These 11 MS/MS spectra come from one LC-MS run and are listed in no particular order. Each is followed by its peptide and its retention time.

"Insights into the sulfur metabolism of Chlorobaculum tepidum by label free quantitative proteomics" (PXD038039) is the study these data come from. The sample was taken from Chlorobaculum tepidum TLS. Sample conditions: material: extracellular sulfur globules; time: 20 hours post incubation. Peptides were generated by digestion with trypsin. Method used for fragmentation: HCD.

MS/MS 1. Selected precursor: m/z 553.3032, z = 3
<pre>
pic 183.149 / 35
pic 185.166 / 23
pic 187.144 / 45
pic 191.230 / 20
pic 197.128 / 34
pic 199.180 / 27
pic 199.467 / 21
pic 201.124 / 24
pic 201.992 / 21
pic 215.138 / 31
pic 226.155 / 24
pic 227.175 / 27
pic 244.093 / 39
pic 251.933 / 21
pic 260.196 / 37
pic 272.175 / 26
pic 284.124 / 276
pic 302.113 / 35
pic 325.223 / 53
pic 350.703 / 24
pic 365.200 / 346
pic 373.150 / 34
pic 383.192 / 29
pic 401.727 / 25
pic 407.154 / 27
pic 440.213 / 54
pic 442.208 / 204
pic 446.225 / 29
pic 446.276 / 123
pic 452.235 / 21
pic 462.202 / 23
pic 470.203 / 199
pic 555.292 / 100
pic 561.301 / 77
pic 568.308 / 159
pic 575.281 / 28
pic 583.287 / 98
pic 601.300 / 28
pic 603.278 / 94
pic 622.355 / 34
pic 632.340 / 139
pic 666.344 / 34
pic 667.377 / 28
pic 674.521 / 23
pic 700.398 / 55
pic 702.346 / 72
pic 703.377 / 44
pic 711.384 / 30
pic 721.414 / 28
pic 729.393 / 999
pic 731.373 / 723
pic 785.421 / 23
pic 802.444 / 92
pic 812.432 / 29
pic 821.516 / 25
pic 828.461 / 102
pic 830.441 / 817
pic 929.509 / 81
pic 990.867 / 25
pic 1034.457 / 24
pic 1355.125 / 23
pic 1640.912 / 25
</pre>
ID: KPVGGEYVVPADWLK [very high]
Annotated peaks: 729.393 y6, 830.441 b8, 731.373 b7, 365.200 y6++, 284.124 internal PAD, 470.203 internal PADW, 568.308 b6, 632.340 y5, 446.276 y3, 828.461 y7, 583.287 internal PADWL, 603.278 internal PVGGEY, 802.444 a8, 929.509 b9, 561.301 y4, 440.213 internal PVGGE, 325.223 b3, 703.377 a7, 244.093 internal GGE, 260.196 y2, 302.113 internal DW, 373.150 internal ADW, 197.128 internal PV, 711.384 y6-H2O, 383.192 internal VPAD, 812.432 b8-H2O, 407.154 internal GGEY, 226.155 b2
Elution time: 43.2 minutes

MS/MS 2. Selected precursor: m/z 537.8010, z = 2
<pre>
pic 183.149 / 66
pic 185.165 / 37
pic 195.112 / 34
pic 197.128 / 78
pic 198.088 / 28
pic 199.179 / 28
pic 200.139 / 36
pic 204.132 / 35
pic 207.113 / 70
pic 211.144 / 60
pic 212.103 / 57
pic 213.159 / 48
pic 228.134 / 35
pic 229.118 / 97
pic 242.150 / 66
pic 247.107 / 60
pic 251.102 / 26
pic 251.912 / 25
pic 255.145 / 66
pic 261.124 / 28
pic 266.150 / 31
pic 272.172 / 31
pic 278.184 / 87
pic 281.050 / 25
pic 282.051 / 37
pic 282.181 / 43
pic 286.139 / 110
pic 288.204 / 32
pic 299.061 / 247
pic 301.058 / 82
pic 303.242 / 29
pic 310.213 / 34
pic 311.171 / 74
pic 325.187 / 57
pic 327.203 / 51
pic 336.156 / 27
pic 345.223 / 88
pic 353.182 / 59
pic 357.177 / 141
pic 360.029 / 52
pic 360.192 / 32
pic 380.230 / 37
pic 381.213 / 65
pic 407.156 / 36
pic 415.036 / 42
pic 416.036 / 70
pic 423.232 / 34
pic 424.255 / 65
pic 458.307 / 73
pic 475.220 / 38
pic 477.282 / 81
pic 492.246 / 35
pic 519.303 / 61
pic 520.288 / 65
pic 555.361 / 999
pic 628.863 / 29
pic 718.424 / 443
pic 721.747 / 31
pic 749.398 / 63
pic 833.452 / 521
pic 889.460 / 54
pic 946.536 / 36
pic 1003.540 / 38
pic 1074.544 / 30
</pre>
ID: AGLDYPIAVR [very high]
Annotated peaks: 555.361 y5, 833.452 y7, 718.424 y6, 357.177 b4, 286.139 internal GLD, 229.118 internal LD, 345.223 y3, 278.184 y5++, 458.307 y4, 183.149 internal PI-CO, 242.150 b3, 211.144 internal PI, 282.181 internal PIA, 946.536 y8, 261.124 internal YP
Elution time: 38.9 minutes

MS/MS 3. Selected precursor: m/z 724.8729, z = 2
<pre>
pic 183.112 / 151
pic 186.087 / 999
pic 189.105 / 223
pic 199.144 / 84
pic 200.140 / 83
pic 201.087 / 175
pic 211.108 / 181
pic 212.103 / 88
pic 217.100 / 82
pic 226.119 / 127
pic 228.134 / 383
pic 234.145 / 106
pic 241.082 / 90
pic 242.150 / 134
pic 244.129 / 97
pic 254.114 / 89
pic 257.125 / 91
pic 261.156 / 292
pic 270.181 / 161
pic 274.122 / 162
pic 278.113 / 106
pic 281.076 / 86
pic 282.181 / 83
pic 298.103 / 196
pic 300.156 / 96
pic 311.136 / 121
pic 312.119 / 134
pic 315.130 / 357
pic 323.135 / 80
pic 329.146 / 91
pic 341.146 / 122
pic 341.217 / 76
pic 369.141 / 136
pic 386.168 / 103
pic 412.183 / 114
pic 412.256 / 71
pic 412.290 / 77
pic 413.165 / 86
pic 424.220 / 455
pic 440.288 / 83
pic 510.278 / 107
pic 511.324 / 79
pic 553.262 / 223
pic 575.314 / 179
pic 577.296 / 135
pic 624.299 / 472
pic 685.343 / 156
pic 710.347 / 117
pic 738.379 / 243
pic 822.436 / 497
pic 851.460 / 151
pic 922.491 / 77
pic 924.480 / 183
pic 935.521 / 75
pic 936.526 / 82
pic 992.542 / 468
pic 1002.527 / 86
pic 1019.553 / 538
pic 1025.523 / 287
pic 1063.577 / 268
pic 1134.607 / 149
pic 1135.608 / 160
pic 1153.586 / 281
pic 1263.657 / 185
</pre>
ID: GQEAAGIVVAEYNK [very high]
Annotated peaks: 186.087 b2, 822.436 y7, 624.299 y5, 992.542 y9, 424.220 y3, 315.130 b3, 261.156 y2, 1025.523 b11, 1063.577 y10, 553.262 y4, 298.103 b3-NH3, 1263.657 y12, 201.087 internal EA, 270.181 internal GIV, 1135.608 y11 isotope, 1134.607 y11, 369.141 b4-NH3, 242.150 internal AGI, 311.136 internal QEA-H2O, 278.113 internal YN, 386.168 b4, 244.129 y2-NH3, 300.156 internal VAE, 329.146 internal QEA, 199.144 internal VV, 936.526 y8 isotope, 341.217 internal AGIV, 935.521 y8
Elution time: 34.4 minutes

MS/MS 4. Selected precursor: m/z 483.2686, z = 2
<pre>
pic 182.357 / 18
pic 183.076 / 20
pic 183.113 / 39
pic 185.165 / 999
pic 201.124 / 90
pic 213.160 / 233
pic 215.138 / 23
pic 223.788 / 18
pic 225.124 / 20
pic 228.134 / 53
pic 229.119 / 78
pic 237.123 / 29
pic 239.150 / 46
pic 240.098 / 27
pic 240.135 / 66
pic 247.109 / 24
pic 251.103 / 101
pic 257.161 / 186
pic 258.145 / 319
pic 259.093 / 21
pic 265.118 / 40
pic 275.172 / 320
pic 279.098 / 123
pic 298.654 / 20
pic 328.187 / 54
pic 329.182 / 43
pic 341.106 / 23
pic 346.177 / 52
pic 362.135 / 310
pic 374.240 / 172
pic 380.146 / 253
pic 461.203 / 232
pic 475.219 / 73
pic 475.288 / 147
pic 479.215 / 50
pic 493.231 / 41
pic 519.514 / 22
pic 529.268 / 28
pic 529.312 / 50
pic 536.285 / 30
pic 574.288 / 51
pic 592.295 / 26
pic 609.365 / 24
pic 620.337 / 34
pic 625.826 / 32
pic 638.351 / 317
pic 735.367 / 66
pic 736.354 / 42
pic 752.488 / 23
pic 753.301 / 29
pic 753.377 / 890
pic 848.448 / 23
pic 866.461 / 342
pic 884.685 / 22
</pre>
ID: VLDYTVQK [very high]
Annotated peaks: 185.165 a2, 753.377 y6, 866.461 y7, 275.172 y2, 258.145 y2-NH3, 638.351 y5, 362.135 internal DYT-H2O, 380.146 internal DYT, 213.160 b2, 257.161 y2-H2O, 374.240 y3, 475.288 y4, 279.098 internal DY, 251.103 internal DY-CO, 201.124 internal TV, 229.119 internal LD, 735.367 y6-H2O, 328.187 b3, 228.134 internal VQ, 574.288 b5-H2O, 479.215 internal DYTV, 329.182 internal TVQ, 736.354 y6-NH3, 493.231 internal LDYT, 265.118 internal YT, 183.113 internal TV-H2O, 620.337 y5-H2O, 237.123 internal YT-CO, 592.295 b5, 247.109 internal YT-H2O, 848.448 y7-H2O
Elution time: 30.4 minutes

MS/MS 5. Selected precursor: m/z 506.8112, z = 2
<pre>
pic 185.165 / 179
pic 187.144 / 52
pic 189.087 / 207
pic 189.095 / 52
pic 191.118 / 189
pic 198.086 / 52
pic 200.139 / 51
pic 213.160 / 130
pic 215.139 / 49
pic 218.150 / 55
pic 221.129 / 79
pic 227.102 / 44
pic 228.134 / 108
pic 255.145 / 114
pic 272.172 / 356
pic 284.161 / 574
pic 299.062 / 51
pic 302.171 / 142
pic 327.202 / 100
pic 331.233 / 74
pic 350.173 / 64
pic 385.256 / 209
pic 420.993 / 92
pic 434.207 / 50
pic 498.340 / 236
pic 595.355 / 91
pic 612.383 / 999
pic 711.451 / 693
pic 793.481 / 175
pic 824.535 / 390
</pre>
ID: STLVNLIPR [very high]
Annotated peaks: 612.383 y5, 711.451 y6, 284.161 b3-H2O, 824.535 y7, 272.172 y2, 498.340 y4, 385.256 y3, 189.087 b2, 185.165 internal LV-CO, 302.171 b3, 213.160 internal LV, 255.145 y2-NH3, 228.134 internal NL, 327.202 internal LVN, 595.355 y5-NH3, 187.144 internal TL-CO, 200.139 internal NL-CO, 215.139 internal TL
Elution time: 43.3 minutes

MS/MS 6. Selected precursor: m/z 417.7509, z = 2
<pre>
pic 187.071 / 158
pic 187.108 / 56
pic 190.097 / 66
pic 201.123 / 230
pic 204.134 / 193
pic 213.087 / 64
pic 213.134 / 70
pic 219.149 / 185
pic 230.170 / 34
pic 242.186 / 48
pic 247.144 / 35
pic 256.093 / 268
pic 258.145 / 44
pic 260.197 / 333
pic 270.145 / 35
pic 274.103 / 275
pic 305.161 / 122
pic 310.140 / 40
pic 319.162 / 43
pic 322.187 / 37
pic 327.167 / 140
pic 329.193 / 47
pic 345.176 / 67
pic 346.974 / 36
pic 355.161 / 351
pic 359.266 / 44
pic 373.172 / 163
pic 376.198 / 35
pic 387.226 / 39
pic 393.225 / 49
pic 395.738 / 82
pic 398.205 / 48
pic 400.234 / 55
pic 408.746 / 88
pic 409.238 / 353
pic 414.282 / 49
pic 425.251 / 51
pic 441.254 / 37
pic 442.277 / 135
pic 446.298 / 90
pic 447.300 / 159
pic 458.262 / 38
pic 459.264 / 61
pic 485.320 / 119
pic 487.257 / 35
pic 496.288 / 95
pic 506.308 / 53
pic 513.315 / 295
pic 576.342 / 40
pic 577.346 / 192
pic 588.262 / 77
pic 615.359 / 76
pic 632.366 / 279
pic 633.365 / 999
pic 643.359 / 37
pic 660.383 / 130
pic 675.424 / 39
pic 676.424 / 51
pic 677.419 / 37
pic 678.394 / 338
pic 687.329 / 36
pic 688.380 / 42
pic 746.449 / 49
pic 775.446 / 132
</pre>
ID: RTALAFR [very high]
Annotated peaks: 409.238 parent-NH3++, 678.394 y6, 513.315 b5, 577.346 y5, 442.277 b4, 660.383 b6, 305.161 y2-NH3, 485.320 a5, 496.288 b5-NH3, 408.746 parent-H2O++, 506.308 y4, 425.251 b4-NH3, 414.282 a4, 393.225 y3, 329.193 b3, 322.187 y2, 643.359 b6-NH3, 376.198 y3-NH3
Elution time: 31.7 minutes

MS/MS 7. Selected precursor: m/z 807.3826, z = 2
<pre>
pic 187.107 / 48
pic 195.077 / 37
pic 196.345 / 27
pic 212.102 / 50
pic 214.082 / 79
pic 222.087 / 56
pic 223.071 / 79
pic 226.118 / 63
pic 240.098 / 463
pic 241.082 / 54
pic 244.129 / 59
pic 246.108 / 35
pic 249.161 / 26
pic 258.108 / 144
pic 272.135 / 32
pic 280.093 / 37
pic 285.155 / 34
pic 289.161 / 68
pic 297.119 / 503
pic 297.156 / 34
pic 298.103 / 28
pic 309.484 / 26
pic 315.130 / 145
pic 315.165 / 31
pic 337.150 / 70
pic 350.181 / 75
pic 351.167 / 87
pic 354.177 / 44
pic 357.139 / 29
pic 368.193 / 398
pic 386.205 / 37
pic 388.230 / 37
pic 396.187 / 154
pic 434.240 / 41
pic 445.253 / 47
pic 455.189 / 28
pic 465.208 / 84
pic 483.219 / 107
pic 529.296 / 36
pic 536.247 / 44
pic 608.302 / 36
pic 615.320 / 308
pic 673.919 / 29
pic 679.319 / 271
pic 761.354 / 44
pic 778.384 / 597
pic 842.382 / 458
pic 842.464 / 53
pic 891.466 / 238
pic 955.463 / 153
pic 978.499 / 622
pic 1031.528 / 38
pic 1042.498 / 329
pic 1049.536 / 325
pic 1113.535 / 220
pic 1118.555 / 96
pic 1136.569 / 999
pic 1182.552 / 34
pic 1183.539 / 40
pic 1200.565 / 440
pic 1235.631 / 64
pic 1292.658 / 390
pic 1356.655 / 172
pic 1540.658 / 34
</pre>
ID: EQGVSASIYGSM(+15.99)VNR [very high]
Annotated peaks: 1136.569 y11-CH4SO, 978.499 y9-CH4SO, 778.384 y7-CH4SO, 297.119 b3-H2O, 240.098 b2-H2O, 842.382 y7, 1200.565 y11, 1292.658 y13-CH4SO, 1042.498 y9, 1049.536 y10-CH4SO, 615.320 y6-CH4SO, 679.319 y6, 891.466 y8-CH4SO, 1113.535 y10, 1356.655 y13, 396.187 b4-H2O, 955.463 y8, 315.130 b3, 258.108 b2, 483.219 b5-H2O, 289.161 y2, 1235.631 y12-CH4SO, 226.118 internal GVS-H2O, 244.129 internal GVS, 241.082 b2-NH3, 187.107 internal VS, 1183.539 y11-NH3, 388.230 y3, 246.108 internal SAS, 285.155 internal QGV, 1182.552 y11-H2O, 272.135 y2-NH3, 315.165 internal GVSA, 298.103 b3-NH3
Elution time: 31.9 minutes

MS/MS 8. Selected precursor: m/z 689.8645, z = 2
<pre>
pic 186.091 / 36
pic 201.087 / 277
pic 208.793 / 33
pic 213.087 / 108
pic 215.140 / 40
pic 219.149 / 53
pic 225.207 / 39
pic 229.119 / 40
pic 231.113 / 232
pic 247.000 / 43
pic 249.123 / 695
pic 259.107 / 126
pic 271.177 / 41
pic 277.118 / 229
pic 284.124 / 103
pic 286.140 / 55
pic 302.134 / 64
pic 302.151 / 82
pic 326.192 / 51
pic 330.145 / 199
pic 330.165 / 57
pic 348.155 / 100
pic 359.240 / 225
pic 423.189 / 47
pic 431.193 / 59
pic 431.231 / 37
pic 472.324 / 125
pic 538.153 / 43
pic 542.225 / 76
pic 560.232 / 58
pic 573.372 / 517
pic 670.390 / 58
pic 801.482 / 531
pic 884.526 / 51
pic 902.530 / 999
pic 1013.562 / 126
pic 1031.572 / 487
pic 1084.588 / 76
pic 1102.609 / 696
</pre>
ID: EFAETLDTIAIR [very high]
Annotated peaks: 902.530 y8, 1102.609 y10, 249.123 a2, 801.482 y7, 573.372 y5, 1031.572 y9, 201.087 internal AE, 277.118 b2, 359.240 y3, 330.145 b3-H2O, 1013.562 y9-H2O, 259.107 b2-H2O, 472.324 y4, 284.124 internal AET-H2O, 348.155 b3, 302.134 internal AET, 560.232 b5-H2O, 670.390 y6-H2O, 330.165 internal TLD, 884.526 y8-H2O, 271.177 y2-NH3, 215.140 internal TL, 229.119 internal LD
Elution time: 43.6 minutes

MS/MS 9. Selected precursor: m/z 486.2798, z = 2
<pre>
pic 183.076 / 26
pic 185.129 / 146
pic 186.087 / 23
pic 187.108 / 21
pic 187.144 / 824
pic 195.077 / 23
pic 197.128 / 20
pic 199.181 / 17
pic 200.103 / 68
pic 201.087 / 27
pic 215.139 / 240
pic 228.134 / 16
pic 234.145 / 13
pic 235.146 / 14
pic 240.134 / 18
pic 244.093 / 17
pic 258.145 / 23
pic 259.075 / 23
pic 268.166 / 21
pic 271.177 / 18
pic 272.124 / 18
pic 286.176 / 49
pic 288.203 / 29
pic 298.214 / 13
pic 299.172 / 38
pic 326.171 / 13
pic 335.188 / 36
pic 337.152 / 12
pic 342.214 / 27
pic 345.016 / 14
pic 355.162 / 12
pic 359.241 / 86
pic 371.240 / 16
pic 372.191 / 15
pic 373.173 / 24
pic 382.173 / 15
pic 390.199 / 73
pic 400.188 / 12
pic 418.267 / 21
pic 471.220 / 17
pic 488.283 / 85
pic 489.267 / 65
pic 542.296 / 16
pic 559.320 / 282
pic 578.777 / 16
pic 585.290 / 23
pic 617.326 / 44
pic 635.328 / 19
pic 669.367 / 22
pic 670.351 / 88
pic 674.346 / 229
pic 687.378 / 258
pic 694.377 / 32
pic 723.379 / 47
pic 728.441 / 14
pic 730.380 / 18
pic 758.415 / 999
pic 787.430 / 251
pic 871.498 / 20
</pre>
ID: AILGQVNEK [very high]
Annotated peaks: 787.430 y7, 674.346 y6, 185.129 b2, 390.199 y3, 489.267 y4, 617.326 y5, 373.173 y3-NH3, 258.145 y2-H2O, 372.191 y3-H2O, 298.214 b3
Probable second peptide in the scan: TLAQAEALR (2+, m/z 486.78): 215.139 b2, 286.176 b3, 288.203 y2, 359.241 y3, 488.283 y4, 559.320 y5, 687.378 y6, 758.415 y7, 871.498 y8
Elution time: 30.9 minutes

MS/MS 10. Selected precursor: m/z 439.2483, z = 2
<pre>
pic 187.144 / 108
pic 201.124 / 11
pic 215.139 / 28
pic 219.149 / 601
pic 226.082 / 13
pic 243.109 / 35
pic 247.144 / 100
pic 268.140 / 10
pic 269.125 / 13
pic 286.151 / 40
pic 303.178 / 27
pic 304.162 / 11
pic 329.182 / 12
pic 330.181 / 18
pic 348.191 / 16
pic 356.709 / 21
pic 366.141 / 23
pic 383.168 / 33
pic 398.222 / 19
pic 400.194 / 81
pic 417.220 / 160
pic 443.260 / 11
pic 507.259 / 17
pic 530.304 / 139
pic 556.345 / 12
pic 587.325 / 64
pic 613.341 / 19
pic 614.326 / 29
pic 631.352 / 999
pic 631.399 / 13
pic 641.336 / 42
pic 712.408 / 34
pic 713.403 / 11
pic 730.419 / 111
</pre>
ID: FVTINQR [very high]
Annotated peaks: 631.352 y5, 219.149 a2, 417.220 y3, 530.304 y4, 730.419 y6, 187.144 internal TI-CO, 247.144 b2, 400.194 y3-NH3, 286.151 y2-NH3, 243.109 internal NQ, 712.408 y6-H2O, 614.326 y5-NH3, 215.139 internal TI, 303.178 y2, 356.709 y6-H2O++, 613.341 y5-H2O, 330.181 b3-H2O, 348.191 b3, 329.182 internal TIN, 201.124 internal VT, 443.260 b4-H2O
Elution time: 30.5 minutes

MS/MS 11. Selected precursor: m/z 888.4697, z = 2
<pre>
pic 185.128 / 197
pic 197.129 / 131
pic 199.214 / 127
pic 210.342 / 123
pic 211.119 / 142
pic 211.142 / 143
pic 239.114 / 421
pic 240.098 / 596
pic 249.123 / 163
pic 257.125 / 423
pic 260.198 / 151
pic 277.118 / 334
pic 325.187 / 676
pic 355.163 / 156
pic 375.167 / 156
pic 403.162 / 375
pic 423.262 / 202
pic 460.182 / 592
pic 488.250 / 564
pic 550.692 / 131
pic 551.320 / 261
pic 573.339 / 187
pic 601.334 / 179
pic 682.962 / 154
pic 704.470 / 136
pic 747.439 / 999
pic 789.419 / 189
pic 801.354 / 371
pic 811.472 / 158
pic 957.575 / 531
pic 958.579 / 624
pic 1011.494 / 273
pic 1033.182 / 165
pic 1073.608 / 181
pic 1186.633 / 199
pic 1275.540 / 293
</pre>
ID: QQYGLNDPLPVQYIK [very high]
Annotated peaks: 747.439 y6, 325.187 internal PVQ, 958.579 y8 isotope, 240.098 b2-NH3, 460.182 b4-NH3, 488.250 internal PVQY, 957.575 y8, 257.125 b2, 239.114 b2-H2O, 403.162 b3-NH3, 801.354 b7-H2O, 1011.494 b9-H2O, 551.320 y4, 423.262 y3, 1186.633 y10, 601.334 internal PVQYI, 260.198 y2, 211.142 internal PL, 197.129 internal PV
Elution time: 43.7 minutes